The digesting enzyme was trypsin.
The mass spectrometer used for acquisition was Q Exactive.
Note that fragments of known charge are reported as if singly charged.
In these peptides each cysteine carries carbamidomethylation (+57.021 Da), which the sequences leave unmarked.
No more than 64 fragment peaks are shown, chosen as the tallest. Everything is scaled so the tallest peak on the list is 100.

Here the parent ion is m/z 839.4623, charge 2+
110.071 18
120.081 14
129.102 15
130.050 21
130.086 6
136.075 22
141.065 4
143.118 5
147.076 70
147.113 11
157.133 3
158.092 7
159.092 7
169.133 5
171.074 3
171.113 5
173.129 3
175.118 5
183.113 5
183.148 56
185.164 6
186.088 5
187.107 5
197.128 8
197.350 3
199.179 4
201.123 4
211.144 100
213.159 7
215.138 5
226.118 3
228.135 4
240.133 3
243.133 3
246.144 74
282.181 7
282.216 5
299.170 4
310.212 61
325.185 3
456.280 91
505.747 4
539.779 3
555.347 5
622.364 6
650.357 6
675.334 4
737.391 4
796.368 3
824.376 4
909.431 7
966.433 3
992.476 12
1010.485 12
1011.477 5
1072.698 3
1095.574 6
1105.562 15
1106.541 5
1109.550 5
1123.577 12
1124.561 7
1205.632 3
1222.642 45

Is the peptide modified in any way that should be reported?
No modification to report.

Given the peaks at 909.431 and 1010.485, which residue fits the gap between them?
Here the gap is 101.054, a match for threonine (T) with its residue mass of 101.048.

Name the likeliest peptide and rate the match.
ISVVGGHSGDTIVPLVQ (probable)

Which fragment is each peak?
211.144 -> int PL, 456.280 -> b5, 246.144 -> y2, 147.076 -> y1, 310.212 -> int IVP, 183.148 -> int PL-CO, 1222.642 -> b13, 130.050 -> y1-NH3, 110.071 -> Imm-H, 1105.562 -> b12-H2O, 1010.485 -> b11, 1123.577 -> b12, 992.476 -> b11-H2O, 197.128 -> int VP, 213.159 -> int IV, 282.181 -> b3-H2O, 909.431 -> b10, 185.164 -> int IV-CO, 1095.574 -> a12, 622.364 -> a7, 650.357 -> b7, 187.107 -> int SV, 215.138 -> int TI, 555.347 -> y5, 169.133 -> int VP-CO, 183.113 -> b2-H2O, 737.391 -> b8, 201.123 -> b2, 505.747 -> b11++, 228.135 -> y2-H2O, 173.129 -> a2

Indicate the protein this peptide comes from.
Malate dehydrogenase (DASC09_022370, A0AAV5QK26, Saccharomycopsis crataegensis), residues 178 to 194.